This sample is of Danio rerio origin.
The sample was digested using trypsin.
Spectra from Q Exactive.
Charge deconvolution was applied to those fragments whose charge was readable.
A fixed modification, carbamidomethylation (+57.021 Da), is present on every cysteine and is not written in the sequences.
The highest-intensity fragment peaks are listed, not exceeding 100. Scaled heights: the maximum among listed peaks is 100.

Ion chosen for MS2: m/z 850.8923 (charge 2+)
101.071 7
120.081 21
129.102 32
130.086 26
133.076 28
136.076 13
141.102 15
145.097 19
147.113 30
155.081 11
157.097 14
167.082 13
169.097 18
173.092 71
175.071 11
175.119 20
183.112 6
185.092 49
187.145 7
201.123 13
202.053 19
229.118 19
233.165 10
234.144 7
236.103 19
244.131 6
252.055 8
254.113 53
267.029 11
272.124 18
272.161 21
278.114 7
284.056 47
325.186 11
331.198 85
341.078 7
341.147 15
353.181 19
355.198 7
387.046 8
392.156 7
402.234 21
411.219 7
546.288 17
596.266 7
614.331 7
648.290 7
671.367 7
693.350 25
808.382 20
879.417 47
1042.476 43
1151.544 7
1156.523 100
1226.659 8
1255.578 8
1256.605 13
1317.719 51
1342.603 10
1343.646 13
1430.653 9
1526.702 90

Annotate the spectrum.
| m/z | ion |
|---|---|
| 147.113 | y1 |
| 234.144 | y2 |
| 331.198 | y3 |
| 402.234 | y4 |
| 546.288 | y6 |
| 693.350 | y7 |
| 808.382 | y8 |
| 879.417 | y9 |
| 1042.476 | y10 |
| 1156.523 | y11 |
| 1255.578 | y12 |
| 1526.702 | y15 |
| 175.071 | b2 |
| 272.124 | b3 |
| 129.102 | y1-H2O |
| 130.086 | y1-NH3 |
| 254.113 | b3-H2O |
| 341.147 | b4-H2O |
| 244.131 | a3 |
| 141.102 | int(AP-CO) |
| 157.097 | int(SP-CO) |
| 167.082 | int(SP-H2O) |
| 169.097 | int(AP) |
| 185.092 | int(SP) |
| 278.114 | int(NY) |
| 120.081 | imm F |
| 136.076 | imm Y |

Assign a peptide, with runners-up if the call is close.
{"SSPSSVNYADFGSAPSK": "99%"}

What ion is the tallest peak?
m/z: 1156.523 | Ion: y11 | Description: the last 11 residues (NYADFGSAPSK), charge 1+

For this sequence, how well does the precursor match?
Calculated m/z: 850.8917; error: +0.6 ppm.